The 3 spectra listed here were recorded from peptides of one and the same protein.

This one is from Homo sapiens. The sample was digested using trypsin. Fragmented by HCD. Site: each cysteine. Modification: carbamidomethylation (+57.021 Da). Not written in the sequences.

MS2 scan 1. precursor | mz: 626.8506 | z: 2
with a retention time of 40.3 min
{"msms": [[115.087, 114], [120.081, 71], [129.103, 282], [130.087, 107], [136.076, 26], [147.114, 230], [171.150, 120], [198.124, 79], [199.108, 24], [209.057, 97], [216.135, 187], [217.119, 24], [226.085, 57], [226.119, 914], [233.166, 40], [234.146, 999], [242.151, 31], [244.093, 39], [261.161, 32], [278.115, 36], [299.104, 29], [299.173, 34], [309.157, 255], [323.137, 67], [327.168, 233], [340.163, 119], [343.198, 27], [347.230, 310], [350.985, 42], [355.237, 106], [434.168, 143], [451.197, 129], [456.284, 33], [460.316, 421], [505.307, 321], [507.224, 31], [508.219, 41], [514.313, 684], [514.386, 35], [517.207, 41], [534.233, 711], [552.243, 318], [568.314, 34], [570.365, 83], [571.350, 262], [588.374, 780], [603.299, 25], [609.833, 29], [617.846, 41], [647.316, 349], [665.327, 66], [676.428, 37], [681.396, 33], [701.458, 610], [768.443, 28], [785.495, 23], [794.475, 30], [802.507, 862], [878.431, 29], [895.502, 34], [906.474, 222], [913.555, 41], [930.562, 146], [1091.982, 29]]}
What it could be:
* (pyro)-QNPQTLQLISK	99%
Ions assigned: {"234.15": "y2", "226.12": "internal-PQ", "802.51": "y7", "588.37": "y5", "534.23": "b5-H2O", "514.31": "y9(2+)", "701.46": "y6", "460.32": "y4", "647.32": "b6-H2O", "505.31": "y9-H2O(2+)", "552.24": "b5", "347.23": "y3", "129.10": "y1-H2O", "571.35": "y5-NH3", "309.16": "internal-PQT-H2O", "327.17": "internal-PQT", "147.11": "y1", "906.47": "b8", "216.14": "y2-H2O", "930.56": "y8", "434.17": "b4-NH3", "451.20": "b4", "340.16": "internal-NPQ", "130.09": "y1-NH3", "355.24": "internal-LQL", "209.06": "b2-NH3", "570.37": "y5-H2O", "198.12": "internal-PQ-CO", "323.14": "b3", "665.33": "b6", "226.09": "b2", "617.85": "precursor-H2O(2+)", "568.31": "internal-PQTLQ", "456.28": "internal-TLQL", "681.40": "internal-PQTLQL", "242.15": "internal-LQ", "343.20": "internal-QTL", "217.12": "y2-NH3"}

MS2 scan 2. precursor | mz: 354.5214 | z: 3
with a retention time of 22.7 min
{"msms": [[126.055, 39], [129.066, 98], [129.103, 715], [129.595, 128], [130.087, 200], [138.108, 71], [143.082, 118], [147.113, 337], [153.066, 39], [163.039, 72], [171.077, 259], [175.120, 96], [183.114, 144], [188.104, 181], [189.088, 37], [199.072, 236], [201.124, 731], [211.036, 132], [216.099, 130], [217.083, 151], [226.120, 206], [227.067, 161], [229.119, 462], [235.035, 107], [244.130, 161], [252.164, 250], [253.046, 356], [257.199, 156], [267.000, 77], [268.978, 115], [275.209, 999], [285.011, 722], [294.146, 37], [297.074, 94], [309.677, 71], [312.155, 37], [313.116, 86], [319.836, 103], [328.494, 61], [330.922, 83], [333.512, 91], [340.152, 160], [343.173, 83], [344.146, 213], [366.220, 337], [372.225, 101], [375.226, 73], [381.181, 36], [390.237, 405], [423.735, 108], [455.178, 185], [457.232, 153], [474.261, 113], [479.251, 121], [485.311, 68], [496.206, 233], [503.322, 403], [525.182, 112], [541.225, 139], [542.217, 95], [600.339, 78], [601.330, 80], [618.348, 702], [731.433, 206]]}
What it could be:
* NTDLDLDKK	99%
Ions assigned: {"275.21": "y2", "201.12": "internal-DL-CO", "129.10": "y1-H2O", "618.35": "y5", "229.12": "internal-DL", "390.24": "y3", "503.32": "y4", "147.11": "y1", "366.22": "y6(2+)", "252.16": "y4(2+)", "199.07": "b2-NH3", "344.15": "internal-DLD", "731.43": "y6", "130.09": "y1-NH3", "188.10": "a2", "244.13": "internal-DK", "257.20": "y2-H2O", "457.23": "internal-DLDL", "217.08": "internal-TD", "541.23": "b5-H2O", "216.10": "b2", "129.60": "y2-NH3(2+)", "474.26": "y8(2+)", "423.74": "y7(2+)", "372.23": "y3-H2O", "542.22": "b5-NH3", "313.12": "b3-H2O", "600.34": "y5-H2O", "138.11": "y2(2+)", "309.68": "y5(2+)", "485.31": "y4-H2O", "189.09": "internal-TD-CO"}

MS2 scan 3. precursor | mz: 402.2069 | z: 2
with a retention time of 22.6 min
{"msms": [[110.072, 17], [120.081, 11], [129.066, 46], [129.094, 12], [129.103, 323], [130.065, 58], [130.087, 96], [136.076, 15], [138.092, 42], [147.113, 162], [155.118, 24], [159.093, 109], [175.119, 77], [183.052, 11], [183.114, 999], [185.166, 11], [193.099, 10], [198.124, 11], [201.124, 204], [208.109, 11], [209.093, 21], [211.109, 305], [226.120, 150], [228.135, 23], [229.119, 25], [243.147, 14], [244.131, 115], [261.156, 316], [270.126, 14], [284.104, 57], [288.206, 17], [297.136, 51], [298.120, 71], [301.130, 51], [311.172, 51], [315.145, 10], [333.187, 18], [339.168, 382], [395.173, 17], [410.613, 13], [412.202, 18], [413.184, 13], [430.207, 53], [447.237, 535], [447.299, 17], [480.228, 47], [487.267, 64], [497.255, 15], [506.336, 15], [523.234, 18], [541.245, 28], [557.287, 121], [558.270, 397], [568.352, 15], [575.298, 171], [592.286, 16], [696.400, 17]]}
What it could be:
* EVQWNK	95%
Ions assigned: {"447.24": "y3", "558.27": "y4-NH3", "339.17": "b3-H2O", "129.10": "y1-H2O", "261.16": "y2", "211.11": "b2-H2O", "201.12": "a2", "575.30": "y4", "147.11": "y1", "557.29": "y4-H2O", "244.13": "y2-NH3", "159.09": "imm W", "130.09": "y1-NH3", "430.21": "y3-NH3", "301.13": "internal-WN", "229.12": "b2", "228.14": "internal-VQ", "243.15": "y2-H2O", "315.15": "internal-QW"}

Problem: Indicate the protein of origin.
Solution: Mediator of RNA polymerase II transcription subunit 17 (MED17, Q9NVC6).

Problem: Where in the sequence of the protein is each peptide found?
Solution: QNPQTLQLISK (139-149), NTDLDLDKK (227-235), EVQWNK (624-629).

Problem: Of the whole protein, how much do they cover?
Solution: Covered: 26 of 651 residues = 4%.